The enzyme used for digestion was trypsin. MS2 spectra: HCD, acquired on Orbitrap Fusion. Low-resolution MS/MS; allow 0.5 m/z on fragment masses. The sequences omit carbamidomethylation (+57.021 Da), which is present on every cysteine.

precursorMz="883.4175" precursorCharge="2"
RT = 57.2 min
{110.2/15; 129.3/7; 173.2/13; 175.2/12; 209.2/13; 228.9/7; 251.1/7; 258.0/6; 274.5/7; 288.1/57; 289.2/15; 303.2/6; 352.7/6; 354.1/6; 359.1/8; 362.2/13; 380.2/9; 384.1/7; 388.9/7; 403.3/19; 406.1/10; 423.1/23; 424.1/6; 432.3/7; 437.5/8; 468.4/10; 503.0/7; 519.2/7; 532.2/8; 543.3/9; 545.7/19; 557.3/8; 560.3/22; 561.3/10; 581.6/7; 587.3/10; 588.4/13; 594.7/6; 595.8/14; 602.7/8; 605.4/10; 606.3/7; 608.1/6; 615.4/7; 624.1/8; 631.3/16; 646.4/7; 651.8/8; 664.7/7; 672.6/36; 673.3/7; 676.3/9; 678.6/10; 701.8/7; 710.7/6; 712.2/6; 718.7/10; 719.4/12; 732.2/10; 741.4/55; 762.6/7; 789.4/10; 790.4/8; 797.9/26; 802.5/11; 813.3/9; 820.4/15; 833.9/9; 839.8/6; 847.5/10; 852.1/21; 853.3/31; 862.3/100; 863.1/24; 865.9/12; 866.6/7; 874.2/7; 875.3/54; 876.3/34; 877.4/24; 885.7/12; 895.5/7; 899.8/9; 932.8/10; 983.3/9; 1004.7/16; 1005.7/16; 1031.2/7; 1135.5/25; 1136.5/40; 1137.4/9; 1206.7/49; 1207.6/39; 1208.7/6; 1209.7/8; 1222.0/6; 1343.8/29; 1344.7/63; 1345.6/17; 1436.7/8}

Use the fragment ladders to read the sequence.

With m/z 883.4175 and charge 2+, the precursor has a neutral mass of 1764.820 Da.

The y series is read from the C-terminus and starts from water plus a proton (19.018):
y1 175.2: +156.2 = R
y2 288.1: +112.9 = L/I
y3 403.3: +115.2 = D
y5 605.4: +202.1 = a gap that could be A + M, or D + S, or T + T
y6 676.3: +70.9 = A
y7 789.4: +113.1 = L/I
y9 1004.7: +215.3 = a gap that could be K/Q + S, or N + T
y10 1135.5: +130.8 = M
y11 1206.7: +71.2 = A
y12 1343.8: +137.1 = H
Intact peptide (MH+) less the final y ion: 422.0 = a stretch of undetermined residues

For the b series, read from the N-terminus and start from a proton (1.007):
b? 173.2: +172.2 = a gap that could be A + T, or D + G
b? 423.1: +249.9 = a gap that could be H + L/I, or S + Y
b? 560.3: +137.2 = H
b? 631.3: +71.0 = A
b? 762.6: +131.3 = M

So far the sequence reads {172.2}{249.9}HAM{215.3}LA{202.1}DLR, with masses in place of the unread parts. Any L could be I.

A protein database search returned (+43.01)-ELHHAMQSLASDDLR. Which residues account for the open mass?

(+43.01)-E weighs 172.048, for the gap of 172.2.
LH weighs 250.143, for the gap of 249.9.
QS weighs 215.091, for the gap of 215.3.
SD weighs 202.059, for the gap of 202.1.
Peptide mass: 1764.821 Da (calculated).

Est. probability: 0.85
What each peak is:
175.2: y1
288.1: y2
403.3: y3
605.4: y5
676.3: y6
789.4: y7
1004.7: y9
503.0: y9^2
1135.5: y10
1206.7: y11
1343.8: y12
672.6: y12^2
173.2: b1
423.1: b3
560.3: b4
631.3: b5
762.6: b6
587.3: y5-18
588.4: y5-17
532.2: a4
875.3: precursor-17^2
110.2: imm. H
424.1: b3 M+1
561.3: b4 M+1
1207.6: y11 M+1